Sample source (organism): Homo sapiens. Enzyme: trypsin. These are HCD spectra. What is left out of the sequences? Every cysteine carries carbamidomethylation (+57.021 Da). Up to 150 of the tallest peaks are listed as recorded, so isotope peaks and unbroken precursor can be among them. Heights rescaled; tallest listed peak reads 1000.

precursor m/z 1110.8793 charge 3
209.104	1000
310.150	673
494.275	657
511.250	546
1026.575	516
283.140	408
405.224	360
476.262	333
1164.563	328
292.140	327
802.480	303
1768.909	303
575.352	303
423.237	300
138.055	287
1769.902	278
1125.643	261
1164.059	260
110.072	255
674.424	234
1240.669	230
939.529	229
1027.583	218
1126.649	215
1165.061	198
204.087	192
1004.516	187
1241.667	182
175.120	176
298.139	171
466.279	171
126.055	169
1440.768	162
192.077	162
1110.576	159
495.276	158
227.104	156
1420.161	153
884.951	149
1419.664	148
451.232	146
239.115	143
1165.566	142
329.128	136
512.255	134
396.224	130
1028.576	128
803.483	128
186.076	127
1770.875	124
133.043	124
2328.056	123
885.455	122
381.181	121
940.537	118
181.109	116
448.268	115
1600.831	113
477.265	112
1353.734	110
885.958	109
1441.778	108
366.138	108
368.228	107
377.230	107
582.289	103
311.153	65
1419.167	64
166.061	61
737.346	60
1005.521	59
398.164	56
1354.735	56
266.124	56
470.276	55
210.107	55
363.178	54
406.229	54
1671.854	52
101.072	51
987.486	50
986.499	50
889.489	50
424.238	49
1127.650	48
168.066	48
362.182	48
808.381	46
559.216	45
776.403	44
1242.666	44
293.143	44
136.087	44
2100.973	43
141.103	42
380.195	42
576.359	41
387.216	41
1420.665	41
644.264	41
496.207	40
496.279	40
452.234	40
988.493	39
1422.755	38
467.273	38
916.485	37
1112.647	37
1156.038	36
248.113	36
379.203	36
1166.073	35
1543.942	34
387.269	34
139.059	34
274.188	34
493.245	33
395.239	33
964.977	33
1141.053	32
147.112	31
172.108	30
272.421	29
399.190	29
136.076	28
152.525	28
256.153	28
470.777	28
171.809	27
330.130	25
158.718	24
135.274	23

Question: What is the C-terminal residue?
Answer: Arginine [R].

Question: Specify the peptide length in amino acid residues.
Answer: Its length is 31 residues.

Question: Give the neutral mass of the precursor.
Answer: 3329.616 Da; that is (m/z − 1.00728) times 3.

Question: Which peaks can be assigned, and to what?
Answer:
y1 +R: 175.12
y2 +V: 274.19
y3 +L: 387.27
y5 +ST: 575.35
y6 +V: 674.42
y7 +Q: 802.48
y8 +H: 939.53
y8^2+: 470.28
y9 +S: 1026.58
y10 +V: 1125.64
y11 +D: 1240.67
y12 +L: 1353.73
y13 +S: 1440.77
y14 +C: 1600.83
y15 +A: 1671.85
y16 +P: 1768.91
y16^2+: 884.95
y17^2+ +C: 964.98
y21^2+: 1164.06
y26^2+: 1419.17
b2 +AH: 209.10
b3 +T: 310.15
b4 +L: 423.24
b5 +A: 494.28
b8 +PGQ: 776.40
b9 +I: 889.49
b10 +D: 1004.52
y13-H2O: 1422.76
b3-H2O: 292.14
b4-H2O: 405.22
b5-H2O: 476.26
b8-NH3^2+: 380.20
b10-H2O: 986.50
b10-NH3: 987.49
a2: 181.11
a4: 395.24
a5: 466.28
PE internal: 227.10
HT internal: 239.12
HQ internal: 266.12
PGQ internal: 283.14
PEA internal: 298.14
CPA internal: 329.13
PGQI internal: 396.22
PEAT internal: 399.19
PGQID internal: 511.25
PEATC internal: 559.22
imm. Q: 101.07
imm. H: 110.07
imm. C(cam): 133.04
b2 isotope: 210.11
b3-H2O isotope: 293.14
b3 isotope: 311.15
CPA internal isotope: 330.13
b4-H2O isotope: 406.23
b4 isotope: 424.24
y8^2+ isotope: 470.78
b5-H2O isotope: 477.27
b5 isotope: 495.28
b5 2nd isotope: 496.28
PGQID internal isotope: 512.26
y5 isotope: 576.36
y7 isotope: 803.48
y16^2+ isotope: 885.46
y16^2+ 2nd isotope: 885.96
y8 isotope: 940.54
b10-NH3 isotope: 988.49
b10 isotope: 1005.52
y9 isotope: 1027.58
y10 isotope: 1126.65
y10 2nd isotope: 1127.65
y21^2+ isotope: 1164.56
y21^2+ 2nd isotope: 1165.06
y21^2+ 3rd isotope: 1165.57
y11 isotope: 1241.67
y11 2nd isotope: 1242.67
y12 isotope: 1354.74
y26^2+ isotope: 1419.66
y26^2+ 2nd isotope: 1420.16
y26^2+ 3rd isotope: 1420.67
y13 isotope: 1441.78
y16 isotope: 1769.90

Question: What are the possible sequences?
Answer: AHTLAPGQIDPEATCPACSLDVSHQVSTLVR
Confidence: 99%